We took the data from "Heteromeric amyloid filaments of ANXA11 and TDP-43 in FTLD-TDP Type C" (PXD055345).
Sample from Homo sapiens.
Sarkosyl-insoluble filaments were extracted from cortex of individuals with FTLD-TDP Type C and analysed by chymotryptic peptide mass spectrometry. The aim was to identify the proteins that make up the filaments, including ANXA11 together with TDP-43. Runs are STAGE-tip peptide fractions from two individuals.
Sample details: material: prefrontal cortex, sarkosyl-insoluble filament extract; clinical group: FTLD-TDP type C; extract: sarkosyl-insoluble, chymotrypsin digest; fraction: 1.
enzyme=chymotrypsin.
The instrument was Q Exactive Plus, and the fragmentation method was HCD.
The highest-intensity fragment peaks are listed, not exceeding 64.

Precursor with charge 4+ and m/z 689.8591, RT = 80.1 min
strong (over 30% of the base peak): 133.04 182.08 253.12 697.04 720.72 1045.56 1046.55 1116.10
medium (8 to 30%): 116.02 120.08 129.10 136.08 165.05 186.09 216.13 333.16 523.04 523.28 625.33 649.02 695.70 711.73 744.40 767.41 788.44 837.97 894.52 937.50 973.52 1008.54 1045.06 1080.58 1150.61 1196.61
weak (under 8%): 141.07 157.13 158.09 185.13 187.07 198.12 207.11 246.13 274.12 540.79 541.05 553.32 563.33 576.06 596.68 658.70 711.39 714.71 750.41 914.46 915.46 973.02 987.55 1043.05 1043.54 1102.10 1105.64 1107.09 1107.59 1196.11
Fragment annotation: y1 at 182.08 | y2 at 253.12 | b2 at 216.13 | b5 at 563.33 | b10 at 1105.64 | b10^2 at 553.32 | b14^2 at 788.44 | b15^2 at 837.97 | b16^2 at 894.52 | b16^3 at 596.68 | b18^2 at 987.55 | b18^3 at 658.70 | b19^2 at 1045.06 | b19^3 at 697.04 | b20^2 at 1080.58 | b20^3 at 720.72 | b21^2 at 1116.10 | b21^3 at 744.40 | b22^2 at 1196.11 | b2-H2O at 198.12 | b21-H2O^2 at 1107.09 | b21-NH3^2 at 1107.59 | internal IA-CO at 157.13 | internal IA at 185.13 | internal GE at 187.07 | internal C[+57.0215]I-CO at 246.13 | internal C[+57.0215]I at 274.12 | imm(C(cam)) at 133.04 | imm(Y) at 136.08 | b19^2 isotope at 1045.56 | b22^2 isotope at 1196.61
ID: SKPIHTTILNPHVHVIGEDAAC[+57.0215]IAY, probability 99%
Modified residues: carbamidomethylation on C22
Precursor mass error: -1.5 ppm
Share of listed intensity explained: 64%
Bonds covered: 13 of 24
Peptide ends: one end was not made by the enzyme